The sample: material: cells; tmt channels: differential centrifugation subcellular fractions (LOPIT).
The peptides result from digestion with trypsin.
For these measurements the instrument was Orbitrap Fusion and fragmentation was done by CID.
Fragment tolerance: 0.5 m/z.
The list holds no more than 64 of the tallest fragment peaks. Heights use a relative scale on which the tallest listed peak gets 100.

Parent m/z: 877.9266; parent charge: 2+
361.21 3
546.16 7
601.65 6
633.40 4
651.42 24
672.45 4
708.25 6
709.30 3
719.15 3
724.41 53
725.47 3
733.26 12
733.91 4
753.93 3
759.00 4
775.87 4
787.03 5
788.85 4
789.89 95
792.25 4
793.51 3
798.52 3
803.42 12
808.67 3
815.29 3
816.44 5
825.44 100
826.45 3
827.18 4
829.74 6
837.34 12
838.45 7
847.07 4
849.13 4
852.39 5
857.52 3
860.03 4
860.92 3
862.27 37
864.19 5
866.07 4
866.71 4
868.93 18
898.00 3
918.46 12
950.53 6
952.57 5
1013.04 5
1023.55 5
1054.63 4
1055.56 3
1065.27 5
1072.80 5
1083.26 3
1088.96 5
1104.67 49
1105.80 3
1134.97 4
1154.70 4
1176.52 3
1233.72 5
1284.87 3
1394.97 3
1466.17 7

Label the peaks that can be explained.
y6 (651.42); y7 (837.34); y8 (952.57); y10 (1154.70); b4 (672.45); b5 (803.42); b6 (918.46); b7 (1104.67); y6-H2O (633.40); precursor-H2O^2 (868.93); y7 M+1 (838.45); b7 M+1 (1105.80)

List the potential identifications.
[TMT6plex]-NAWAMDWPTYLAS
Confidence: secure, 99%
Could also be: none close

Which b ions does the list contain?
b4, b5, b6 and b7.

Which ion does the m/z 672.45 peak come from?
The annotation at m/z 672.45 is b4, which stands for the first 4 residues (NAWA), charge 1+.

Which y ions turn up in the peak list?
y6, y7, y8 and y10.